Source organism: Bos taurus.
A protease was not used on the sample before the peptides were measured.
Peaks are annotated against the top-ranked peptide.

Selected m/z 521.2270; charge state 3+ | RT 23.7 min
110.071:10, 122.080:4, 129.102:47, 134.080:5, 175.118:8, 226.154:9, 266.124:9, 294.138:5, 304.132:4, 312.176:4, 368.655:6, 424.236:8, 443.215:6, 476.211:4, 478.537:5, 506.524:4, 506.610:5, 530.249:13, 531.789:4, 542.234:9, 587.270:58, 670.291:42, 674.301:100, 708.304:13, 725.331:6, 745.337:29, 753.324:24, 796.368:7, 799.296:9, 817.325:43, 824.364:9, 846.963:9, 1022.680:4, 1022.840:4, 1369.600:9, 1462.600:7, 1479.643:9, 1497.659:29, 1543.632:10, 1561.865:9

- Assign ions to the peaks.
  175.12 y1 +R; 312.18 y2 +H; 443.22 y3 +M; 530.25 y4 +S; 587.27 y5 +G; 294.14 y5(2+); 674.30 y6 +S; 745.34 y7 +A; 478.54 y12(3+); 266.12 b3 +AGH; 542.23 b5 +FE; 670.29 b6 +Q; 817.33 b7 +M(+15.99); 1369.60 y12-64; 708.30 y12-18(2+); 753.32 b7-64; 824.36 b8-64; 110.07 H immonium

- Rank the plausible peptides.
    AGHFEQM(+15.99)ASGSMHR - very high